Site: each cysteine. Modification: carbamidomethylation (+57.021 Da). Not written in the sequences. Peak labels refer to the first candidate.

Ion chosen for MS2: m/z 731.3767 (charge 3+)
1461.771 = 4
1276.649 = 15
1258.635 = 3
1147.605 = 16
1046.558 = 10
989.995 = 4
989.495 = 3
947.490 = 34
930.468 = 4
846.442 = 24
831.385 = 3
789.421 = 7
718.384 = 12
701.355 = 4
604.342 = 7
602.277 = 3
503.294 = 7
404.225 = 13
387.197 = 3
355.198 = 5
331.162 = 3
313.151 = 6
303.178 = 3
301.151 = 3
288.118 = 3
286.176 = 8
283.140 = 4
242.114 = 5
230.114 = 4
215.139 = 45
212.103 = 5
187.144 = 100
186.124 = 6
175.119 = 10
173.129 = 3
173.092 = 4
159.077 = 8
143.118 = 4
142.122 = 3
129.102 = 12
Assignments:
175.119 y1 +R
303.178 y2 +Q
404.225 y3 +T
503.294 y4 +V
604.342 y5 +T
718.384 y6 +N
789.421 y7 +A
846.442 y8 +G
947.490 y9 +T
1046.558 y10 +V
1147.605 y11 +T
1276.649 y12 +E
1461.771 y14 +GK
989.495 y20++
215.139 b2 +TL
286.176 b3 +A
387.197 y3-NH3
701.355 y6-NH3
930.468 y9-NH3
1258.635 y12-H2O
355.198 b4-H2O
187.144 a2
159.077 int AS
173.092 int AT
186.124 int GK
212.103 int TQ-H2O
230.114 int TQ
288.118 int TAD
301.151 int DGK
331.162 int ASAT
989.995 y20++ M+1
Best candidate: TLASATADGKETVTGANTVTQR (99%)
Modifications: none
Theoretical neutral mass: 2191.1081 Da
Explained intensity: 90%
Bonds covered: 15 of 21
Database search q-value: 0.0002
Neutral mass: 2191.108 Da

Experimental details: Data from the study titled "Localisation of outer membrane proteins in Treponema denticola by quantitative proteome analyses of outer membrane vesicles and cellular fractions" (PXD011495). Derived from Treponema denticola ATCC 35405. Sample conditions: strain: ATCC 35405. enzyme=trypsin. These spectra were measured on Q Exactive.